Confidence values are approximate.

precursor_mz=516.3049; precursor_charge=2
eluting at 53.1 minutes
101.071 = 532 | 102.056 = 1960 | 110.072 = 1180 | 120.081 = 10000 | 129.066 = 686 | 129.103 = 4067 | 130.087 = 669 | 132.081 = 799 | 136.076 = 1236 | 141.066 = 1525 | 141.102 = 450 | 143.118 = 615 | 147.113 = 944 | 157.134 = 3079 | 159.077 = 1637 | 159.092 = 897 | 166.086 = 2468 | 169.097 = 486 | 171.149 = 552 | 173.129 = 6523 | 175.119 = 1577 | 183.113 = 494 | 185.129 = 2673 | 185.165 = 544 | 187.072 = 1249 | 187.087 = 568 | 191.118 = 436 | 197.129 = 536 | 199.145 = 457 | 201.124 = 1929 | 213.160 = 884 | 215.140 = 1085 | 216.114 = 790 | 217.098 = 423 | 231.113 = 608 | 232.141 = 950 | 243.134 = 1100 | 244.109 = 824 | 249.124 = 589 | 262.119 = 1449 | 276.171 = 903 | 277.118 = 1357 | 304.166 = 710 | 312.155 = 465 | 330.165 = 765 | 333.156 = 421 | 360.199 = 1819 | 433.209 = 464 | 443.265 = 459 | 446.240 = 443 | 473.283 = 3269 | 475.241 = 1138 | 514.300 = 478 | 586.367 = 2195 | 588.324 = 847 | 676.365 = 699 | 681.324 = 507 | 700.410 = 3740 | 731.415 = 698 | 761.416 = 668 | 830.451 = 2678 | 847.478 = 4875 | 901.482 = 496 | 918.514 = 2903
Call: IAFNLLQGR, 0.99
Monoisotopic mass: 1030.5924 Da | Precursor mass error: +2.8 ppm | Precursor neutral mass: 1030.595 Da
Peaks accounted for: [(101.07, "Q immonium"), (120.08, "F immonium"), (157.13, "a2"), (175.12, "y1"), (185.13, "b2"), (232.14, "y2"), (262.12, "int FN"), (333.16, "int AFN"), (360.20, "y3"), (446.24, "b4"), (473.28, "y4"), (586.37, "y5"), (700.41, "y6"), (830.45, "y7-NH3"), (847.48, "y7"), (901.48, "y8-NH3"), (918.51, "y8")]

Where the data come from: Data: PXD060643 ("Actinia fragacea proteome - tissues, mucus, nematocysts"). Origin (species): Actinia fragacea. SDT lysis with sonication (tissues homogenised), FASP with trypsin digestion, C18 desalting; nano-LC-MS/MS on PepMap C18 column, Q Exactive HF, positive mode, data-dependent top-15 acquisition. Peptides were produced with trypsin as the protease. Spectra were acquired by HCD fragmentation; the instrument was Q Exactive HF.